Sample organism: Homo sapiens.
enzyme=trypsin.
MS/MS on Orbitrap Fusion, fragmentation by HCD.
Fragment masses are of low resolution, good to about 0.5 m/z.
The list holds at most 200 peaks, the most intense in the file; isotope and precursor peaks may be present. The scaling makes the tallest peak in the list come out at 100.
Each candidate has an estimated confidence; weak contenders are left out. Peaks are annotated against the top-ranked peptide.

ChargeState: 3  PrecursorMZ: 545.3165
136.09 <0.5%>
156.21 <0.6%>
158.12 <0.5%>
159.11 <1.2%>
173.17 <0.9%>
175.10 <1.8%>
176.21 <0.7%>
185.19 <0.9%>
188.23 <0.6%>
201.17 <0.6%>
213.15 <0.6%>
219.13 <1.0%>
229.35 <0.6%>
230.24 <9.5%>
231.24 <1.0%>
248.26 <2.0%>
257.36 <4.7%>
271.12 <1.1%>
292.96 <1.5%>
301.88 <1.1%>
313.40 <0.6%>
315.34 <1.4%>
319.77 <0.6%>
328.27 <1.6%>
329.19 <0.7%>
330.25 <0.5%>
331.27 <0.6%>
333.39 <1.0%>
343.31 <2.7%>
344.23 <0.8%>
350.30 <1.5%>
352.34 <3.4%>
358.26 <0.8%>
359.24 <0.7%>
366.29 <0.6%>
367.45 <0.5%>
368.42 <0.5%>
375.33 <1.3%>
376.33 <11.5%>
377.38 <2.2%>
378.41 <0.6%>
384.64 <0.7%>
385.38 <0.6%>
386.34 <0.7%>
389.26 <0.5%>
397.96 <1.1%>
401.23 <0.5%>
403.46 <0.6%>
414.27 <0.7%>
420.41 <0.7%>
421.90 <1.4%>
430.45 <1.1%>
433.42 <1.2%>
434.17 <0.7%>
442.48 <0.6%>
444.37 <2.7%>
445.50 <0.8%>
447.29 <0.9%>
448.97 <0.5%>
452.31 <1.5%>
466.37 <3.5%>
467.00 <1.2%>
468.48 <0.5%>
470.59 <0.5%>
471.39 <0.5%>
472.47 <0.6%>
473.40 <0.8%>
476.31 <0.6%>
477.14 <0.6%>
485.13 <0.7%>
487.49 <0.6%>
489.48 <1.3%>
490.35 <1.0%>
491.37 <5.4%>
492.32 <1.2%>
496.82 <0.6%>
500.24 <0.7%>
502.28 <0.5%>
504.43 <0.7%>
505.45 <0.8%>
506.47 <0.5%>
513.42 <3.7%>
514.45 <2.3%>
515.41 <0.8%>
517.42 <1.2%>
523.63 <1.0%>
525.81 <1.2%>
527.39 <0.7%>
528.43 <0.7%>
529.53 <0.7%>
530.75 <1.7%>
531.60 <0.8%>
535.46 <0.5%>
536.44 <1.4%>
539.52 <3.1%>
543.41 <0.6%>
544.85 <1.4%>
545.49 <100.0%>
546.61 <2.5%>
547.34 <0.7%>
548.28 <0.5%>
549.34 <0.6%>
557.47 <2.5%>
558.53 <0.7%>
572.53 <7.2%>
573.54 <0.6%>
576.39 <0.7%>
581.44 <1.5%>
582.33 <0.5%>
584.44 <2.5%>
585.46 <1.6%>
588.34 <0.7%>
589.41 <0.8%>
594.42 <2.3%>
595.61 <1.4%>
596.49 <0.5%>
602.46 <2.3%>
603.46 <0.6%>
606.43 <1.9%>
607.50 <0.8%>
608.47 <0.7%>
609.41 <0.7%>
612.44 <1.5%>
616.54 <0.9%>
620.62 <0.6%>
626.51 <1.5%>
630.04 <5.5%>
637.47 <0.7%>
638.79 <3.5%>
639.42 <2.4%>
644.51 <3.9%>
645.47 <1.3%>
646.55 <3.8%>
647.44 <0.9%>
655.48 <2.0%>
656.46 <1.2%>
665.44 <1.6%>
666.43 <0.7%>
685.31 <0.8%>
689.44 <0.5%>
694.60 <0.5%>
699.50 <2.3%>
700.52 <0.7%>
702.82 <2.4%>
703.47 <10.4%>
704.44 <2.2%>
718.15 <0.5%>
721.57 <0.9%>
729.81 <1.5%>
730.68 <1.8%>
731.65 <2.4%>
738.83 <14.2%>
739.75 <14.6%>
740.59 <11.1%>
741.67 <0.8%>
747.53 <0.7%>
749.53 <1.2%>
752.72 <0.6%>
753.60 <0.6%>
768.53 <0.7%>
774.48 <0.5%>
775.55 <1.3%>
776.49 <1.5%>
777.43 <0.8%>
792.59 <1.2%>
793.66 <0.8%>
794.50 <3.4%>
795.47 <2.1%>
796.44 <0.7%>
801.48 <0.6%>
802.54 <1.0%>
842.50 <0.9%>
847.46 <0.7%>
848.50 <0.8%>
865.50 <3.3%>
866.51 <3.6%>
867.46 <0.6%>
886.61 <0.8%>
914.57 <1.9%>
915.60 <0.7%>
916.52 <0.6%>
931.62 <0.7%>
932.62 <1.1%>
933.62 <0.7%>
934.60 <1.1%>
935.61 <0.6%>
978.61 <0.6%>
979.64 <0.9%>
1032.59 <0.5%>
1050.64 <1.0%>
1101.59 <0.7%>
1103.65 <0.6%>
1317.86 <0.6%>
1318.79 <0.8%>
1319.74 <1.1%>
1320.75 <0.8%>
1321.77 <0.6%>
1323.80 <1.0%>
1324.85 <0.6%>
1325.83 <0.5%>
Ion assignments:
y1 376.33
y2 491.37
y3 606.43
y4 703.47
y4^2 352.34
y9^2 646.55
b1 343.31
b2 444.37
b3 557.47
b4 644.51
b5 775.55
b6 931.62
b6^2 466.37
b8^2 572.53
b9^2 630.04
y2-H2O 473.40
b4-H2O 626.51
a1 315.34
y1 13C 377.38
b2 13C 445.50
y2 13C 492.32
b3 13C 558.53
y3 13C 607.50
b4 13C 645.47
y4 13C 704.44
First choice: [TMT6plex]-LTLSMRPDDK[TMT6plex]
Confidence in the match: 0.99
Mods: a TMT 6/10/11-plex tag on the N-terminus and a TMT 6/10/11-plex tag on K10
Formula: C65[13C]8H126N16[15N]2O21S
Calculated monoisotopic mass: 1632.9275 Da
Backbone bonds with an ion: 9 of 9
Protein match: Presequence protease, mitochondrial (PITRM1, Q5JRX3)
Species: Homo sapiens
Observed mass: 1632.928 Da